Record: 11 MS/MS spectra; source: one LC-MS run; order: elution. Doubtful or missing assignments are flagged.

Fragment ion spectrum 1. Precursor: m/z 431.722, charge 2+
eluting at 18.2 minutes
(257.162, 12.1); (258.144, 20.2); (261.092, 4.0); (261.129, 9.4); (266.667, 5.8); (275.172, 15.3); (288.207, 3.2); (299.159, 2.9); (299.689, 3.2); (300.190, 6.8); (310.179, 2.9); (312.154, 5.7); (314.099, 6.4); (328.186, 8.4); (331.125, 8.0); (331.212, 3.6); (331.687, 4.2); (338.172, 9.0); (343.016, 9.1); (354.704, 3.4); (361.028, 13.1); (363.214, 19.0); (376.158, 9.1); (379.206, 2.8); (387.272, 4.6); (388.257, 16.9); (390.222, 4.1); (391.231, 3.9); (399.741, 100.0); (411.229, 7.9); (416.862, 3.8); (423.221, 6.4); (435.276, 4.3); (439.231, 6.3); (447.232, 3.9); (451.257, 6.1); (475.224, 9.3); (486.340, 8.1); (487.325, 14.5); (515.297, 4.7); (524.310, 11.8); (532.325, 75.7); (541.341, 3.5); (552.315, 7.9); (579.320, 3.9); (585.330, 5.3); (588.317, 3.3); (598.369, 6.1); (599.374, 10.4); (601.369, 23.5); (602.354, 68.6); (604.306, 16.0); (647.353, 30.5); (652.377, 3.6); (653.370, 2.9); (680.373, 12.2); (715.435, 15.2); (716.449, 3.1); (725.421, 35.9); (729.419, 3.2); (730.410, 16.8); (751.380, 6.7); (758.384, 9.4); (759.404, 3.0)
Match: SQDPFLR, possible, 40% / other, possible, 60%
Precursor neutral mass: 861.429 Da
Ions assigned: 532.33 y_4; 647.35 y_5; 758.38 y_6-NH3; 331.13 b_3; 314.10 b_3-NH3; 266.67 y_4++; 515.30 y_4-NH3; 435.28 y_3; 288.21 y_2; 379.21 y_6-H2O++
Likely co-fragmented peptide: M[Oxidation]IDVLQK [z=2] - 261.13 b_2; 275.17 y_2; 376.16 b_3; 388.26 y_3; 475.22 b_4; 487.33 y_4; 602.35 y_5; 715.44 y_6

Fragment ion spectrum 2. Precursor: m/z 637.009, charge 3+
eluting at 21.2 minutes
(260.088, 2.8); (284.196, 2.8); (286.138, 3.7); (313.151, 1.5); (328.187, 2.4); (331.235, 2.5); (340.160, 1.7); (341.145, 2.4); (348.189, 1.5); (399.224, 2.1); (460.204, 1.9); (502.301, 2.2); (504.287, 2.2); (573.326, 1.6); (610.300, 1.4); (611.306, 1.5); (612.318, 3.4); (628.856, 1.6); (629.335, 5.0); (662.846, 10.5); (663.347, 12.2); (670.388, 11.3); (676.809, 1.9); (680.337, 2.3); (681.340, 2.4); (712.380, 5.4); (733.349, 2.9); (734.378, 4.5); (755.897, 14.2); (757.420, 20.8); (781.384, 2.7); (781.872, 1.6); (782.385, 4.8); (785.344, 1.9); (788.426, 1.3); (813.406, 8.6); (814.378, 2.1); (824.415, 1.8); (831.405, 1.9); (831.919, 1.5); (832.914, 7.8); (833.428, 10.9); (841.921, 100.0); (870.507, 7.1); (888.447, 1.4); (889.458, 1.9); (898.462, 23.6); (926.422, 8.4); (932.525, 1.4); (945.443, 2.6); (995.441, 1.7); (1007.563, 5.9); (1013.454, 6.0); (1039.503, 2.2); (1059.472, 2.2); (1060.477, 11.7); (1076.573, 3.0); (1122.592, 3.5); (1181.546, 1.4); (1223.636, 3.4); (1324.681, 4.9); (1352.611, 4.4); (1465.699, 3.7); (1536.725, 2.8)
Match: no peptide assigned
Precursor neutral mass: 1908.005 Da

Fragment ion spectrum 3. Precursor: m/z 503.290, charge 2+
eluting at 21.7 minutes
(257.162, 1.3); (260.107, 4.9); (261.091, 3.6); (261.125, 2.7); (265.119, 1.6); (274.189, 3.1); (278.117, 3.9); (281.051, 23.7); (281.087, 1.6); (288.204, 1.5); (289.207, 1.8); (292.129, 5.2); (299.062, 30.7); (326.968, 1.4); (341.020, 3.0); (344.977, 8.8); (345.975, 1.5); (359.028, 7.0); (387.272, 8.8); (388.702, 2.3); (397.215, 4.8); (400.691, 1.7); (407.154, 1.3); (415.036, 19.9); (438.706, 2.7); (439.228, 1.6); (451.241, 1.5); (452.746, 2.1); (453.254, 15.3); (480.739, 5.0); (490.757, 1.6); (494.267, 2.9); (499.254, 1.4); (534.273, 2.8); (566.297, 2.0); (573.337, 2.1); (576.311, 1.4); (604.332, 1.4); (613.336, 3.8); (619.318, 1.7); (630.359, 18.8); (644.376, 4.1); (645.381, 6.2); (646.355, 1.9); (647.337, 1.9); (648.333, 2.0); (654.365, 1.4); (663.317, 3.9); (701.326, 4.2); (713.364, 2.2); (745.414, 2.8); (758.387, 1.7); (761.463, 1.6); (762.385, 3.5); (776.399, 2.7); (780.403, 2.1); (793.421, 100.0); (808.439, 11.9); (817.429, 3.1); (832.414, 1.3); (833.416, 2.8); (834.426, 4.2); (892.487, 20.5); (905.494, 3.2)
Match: IVYQDLVR, probable, 85% / other, unlikely, 15%
Calculated mass: 1004.5655 Da; Source protein: 2,3-bisphosphoglycerate-independent phosphoglycerate mutase (gpmI, Q1DCX8); Precursor neutral mass: 1004.565 Da; Residues the ladder does not order: Q4-D5, V7-R8
Ions assigned: 793.42 y_6; 892.49 y_7; 630.36 y_5; 387.27 y_3; 292.13 int YQ; 397.22 y_6++; 613.34 y_5-NH3; 274.19 y_2; 776.40 y_6-NH3; 388.70 y_6-NH3++; 619.32 b_5; 257.16 y_2-NH3

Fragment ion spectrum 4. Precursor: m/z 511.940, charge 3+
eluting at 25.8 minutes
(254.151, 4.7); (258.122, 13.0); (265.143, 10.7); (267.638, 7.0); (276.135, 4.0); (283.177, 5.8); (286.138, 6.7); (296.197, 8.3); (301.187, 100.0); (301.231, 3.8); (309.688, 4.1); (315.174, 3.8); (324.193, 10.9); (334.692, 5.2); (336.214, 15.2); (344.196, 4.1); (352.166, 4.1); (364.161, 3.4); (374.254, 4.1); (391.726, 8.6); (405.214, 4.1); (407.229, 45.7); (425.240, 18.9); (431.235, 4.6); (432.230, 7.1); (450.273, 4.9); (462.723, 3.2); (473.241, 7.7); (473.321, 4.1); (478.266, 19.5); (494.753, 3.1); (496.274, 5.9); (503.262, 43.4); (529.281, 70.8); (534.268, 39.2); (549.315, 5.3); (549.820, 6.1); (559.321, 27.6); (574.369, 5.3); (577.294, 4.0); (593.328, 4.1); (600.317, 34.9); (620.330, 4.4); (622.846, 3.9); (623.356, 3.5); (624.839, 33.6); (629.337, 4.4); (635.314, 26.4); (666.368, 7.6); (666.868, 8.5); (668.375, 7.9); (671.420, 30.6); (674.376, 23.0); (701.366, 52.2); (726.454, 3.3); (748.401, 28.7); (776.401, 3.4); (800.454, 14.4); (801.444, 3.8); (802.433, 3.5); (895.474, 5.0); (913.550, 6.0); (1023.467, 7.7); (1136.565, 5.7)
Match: no confident match
Precursor neutral mass: 1532.798 Da

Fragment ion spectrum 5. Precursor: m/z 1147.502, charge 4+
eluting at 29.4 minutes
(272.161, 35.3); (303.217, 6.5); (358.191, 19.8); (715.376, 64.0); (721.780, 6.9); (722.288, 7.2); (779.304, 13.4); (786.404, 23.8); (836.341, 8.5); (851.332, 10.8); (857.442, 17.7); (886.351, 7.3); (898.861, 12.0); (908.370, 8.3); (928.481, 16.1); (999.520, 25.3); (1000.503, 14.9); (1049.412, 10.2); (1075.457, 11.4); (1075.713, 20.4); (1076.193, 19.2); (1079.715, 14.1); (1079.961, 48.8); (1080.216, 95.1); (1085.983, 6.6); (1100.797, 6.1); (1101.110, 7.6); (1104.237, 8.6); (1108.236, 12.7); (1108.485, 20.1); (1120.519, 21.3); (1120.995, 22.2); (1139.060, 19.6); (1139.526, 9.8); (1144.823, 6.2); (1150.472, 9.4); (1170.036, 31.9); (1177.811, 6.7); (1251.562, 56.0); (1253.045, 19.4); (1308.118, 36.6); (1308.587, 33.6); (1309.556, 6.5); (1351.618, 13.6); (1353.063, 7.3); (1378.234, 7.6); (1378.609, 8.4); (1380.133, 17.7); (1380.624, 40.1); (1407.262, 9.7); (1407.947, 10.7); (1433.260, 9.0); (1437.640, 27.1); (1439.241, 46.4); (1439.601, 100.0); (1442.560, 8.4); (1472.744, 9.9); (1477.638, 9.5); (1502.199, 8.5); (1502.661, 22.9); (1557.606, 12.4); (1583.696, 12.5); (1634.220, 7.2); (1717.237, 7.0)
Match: unidentified
Precursor neutral mass: 4585.979 Da

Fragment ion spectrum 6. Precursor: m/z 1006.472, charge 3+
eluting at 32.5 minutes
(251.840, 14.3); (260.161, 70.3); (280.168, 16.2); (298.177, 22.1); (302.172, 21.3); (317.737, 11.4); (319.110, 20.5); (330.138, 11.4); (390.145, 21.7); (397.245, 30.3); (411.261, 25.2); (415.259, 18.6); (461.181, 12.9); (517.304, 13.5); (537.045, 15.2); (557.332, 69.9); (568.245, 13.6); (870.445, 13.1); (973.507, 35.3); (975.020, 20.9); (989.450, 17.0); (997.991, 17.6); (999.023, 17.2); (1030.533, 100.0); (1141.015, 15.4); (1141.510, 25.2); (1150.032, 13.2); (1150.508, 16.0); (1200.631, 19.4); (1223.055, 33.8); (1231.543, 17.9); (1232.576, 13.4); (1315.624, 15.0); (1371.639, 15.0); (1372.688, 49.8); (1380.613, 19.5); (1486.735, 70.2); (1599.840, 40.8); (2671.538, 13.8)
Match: not identified
Precursor neutral mass: 3016.394 Da

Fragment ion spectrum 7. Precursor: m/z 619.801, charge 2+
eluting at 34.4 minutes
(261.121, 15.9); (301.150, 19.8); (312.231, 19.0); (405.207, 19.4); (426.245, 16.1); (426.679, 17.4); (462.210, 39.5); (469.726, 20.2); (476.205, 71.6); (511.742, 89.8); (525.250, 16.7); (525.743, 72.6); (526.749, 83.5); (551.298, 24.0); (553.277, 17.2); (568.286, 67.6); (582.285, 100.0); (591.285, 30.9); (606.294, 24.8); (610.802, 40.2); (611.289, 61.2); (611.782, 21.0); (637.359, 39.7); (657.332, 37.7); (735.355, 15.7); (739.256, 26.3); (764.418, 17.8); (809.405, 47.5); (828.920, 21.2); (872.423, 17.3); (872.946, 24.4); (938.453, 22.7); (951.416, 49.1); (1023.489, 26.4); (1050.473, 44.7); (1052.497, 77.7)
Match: SVNEGFSGGEKK, unlikely, 25% / other, likely, 75%
Precursor neutral mass: 1237.587 Da
Ions assigned: 526.75 y_10++; 1052.50 y_10; 611.29 prec-NH3++; 809.41 y_8; 610.80 prec-H2O++; 938.45 y_9; 469.73 y_9++; 301.15 b_3; 405.21 y_8++; 735.36 y_7-NH3

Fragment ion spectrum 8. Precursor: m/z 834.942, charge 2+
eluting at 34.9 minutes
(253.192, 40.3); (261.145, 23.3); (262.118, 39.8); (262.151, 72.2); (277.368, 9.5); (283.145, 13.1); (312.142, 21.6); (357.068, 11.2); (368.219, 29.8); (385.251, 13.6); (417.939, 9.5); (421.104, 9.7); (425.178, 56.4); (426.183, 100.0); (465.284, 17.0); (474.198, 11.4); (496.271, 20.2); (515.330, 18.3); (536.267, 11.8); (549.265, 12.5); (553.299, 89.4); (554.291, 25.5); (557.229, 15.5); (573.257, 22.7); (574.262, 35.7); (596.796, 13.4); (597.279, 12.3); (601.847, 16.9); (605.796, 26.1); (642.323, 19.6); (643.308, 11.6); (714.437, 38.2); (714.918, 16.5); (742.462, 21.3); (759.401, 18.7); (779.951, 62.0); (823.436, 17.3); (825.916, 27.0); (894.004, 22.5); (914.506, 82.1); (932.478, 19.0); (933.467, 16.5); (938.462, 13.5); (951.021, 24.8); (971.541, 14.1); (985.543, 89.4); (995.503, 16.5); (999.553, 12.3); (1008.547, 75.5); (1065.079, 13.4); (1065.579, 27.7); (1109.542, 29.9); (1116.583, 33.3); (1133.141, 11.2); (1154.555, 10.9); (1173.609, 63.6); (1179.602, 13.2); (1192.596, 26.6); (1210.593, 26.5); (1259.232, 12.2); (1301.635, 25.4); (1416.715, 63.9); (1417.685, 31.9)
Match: none found
Precursor neutral mass: 1667.869 Da

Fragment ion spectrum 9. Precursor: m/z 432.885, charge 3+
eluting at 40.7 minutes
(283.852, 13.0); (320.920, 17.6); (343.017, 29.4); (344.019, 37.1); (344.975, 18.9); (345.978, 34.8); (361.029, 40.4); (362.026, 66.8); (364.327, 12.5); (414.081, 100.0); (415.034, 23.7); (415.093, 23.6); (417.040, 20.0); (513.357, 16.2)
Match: unassigned
Precursor neutral mass: 1295.633 Da

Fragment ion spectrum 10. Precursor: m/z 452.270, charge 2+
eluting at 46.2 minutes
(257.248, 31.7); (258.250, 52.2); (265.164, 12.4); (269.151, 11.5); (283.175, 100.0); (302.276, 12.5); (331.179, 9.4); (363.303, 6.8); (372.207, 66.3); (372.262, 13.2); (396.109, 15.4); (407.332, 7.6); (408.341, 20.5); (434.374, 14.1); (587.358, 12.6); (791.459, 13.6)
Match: unassigned
Precursor neutral mass: 902.525 Da

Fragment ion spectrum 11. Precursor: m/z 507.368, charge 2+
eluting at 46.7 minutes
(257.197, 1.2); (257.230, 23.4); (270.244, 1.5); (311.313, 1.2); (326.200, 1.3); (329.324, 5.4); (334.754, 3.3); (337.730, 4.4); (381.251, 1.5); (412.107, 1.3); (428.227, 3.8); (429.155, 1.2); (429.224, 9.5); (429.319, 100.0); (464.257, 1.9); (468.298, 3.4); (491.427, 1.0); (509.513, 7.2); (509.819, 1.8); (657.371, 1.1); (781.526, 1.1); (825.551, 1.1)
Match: unknown
Precursor neutral mass: 1012.721 Da

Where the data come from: Origin (species): Myxococcus xanthus DK 1622. Sample details: strain: DK1622 background; material: cells. Digestion: trypsin. The fragmentation method was HCD, and the measurements were made on Orbitrap Exploris 480.